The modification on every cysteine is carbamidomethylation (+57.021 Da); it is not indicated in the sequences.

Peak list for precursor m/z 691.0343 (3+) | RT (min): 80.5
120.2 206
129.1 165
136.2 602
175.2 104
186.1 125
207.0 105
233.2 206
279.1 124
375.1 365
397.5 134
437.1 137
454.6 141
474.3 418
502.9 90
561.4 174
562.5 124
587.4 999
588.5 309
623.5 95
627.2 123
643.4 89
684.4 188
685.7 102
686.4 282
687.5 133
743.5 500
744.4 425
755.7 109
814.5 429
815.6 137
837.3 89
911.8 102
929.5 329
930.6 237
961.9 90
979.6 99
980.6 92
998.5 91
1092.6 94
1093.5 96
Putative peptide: FIKDFGLSAYDAGVLVAER
Estimated confidence: 0.99
Alternative assignments: none in contention
Molecular formula: C96H147N23O28
Precursor mass error: +1.2 ppm
Intensity explained: 64%
Taxon: Methylorubrum extorquens
Observed mass: 2070.081 Da
Peak annotations: 120.2 imm F | 136.2 imm Y | 175.2 y1 | 233.2 a2 | 375.1 y3 | 474.3 y4 | 587.4 y5 | 588.5 y5 iso1 | 686.4 y6 | 687.5 y6 iso1 | 743.5 y7 | 814.5 y8 | 815.6 y8 iso1 | 929.5 y9 | 930.6 y9 iso1 | 979.6 b9 | 1092.6 y10

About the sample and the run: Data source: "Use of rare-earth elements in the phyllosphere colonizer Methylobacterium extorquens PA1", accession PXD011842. Sample: Methylorubrum extorquens PA1. Sample conditions: strain: PA1; material: bacterial cells. Proteins were digested with trypsin. Peptides were fragmented with HCD and the spectra were recorded on Orbitrap Fusion. Fragment masses are of low resolution, good to about 0.5 m/z.